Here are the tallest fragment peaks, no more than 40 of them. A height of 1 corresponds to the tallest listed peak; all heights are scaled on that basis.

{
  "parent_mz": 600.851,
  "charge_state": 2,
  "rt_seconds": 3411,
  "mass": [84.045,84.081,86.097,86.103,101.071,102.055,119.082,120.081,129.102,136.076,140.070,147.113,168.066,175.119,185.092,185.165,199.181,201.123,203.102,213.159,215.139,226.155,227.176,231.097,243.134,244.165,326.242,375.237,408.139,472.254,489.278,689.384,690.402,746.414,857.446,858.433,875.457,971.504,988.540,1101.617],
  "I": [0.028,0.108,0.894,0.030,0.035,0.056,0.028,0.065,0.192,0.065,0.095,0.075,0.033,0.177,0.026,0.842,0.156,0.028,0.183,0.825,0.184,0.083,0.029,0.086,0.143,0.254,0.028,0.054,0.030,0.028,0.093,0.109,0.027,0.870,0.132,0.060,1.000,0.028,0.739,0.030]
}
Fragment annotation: [(875.457, "y(8)"), (86.097, "imm(L/I)"), (746.414, "y(7)"), (185.165, "a(2)"), (213.159, "b(2)"), (988.540, "y(9)"), (215.139, "internal IE-CO"), (175.119, "y(1)"), (199.181, "internal LI-CO"), (243.134, "internal IE"), (857.446, "y(8)-H2O"), (689.384, "y(6)"), (489.278, "y(4)"), (858.433, "y(8)-NH3"), (102.055, "imm(E)"), (375.237, "y(3)"), (1101.617, "y(10)"), (227.176, "internal LI"), (472.254, "y(4)-NH3"), (326.242, "b(3)"), (971.504, "y(9)-NH3"), (201.123, "internal SI"), (84.045, "imm(E-H2O)")]
Assignment: VLIEGSINSLR (prob. 0.99)
Explained intensity: 82%; Protein: Actin-related protein 2/3 complex subunit 4 (DPMN_120424, A0A9D4GJS2); Protein positions: 61-71; Species: Dreissena polymorpha

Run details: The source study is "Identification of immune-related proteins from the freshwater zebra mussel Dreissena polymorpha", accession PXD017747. Sample from Dreissena polymorpha. Proteins were proteolysed with trypsin. Instrument | Q Exactive HF.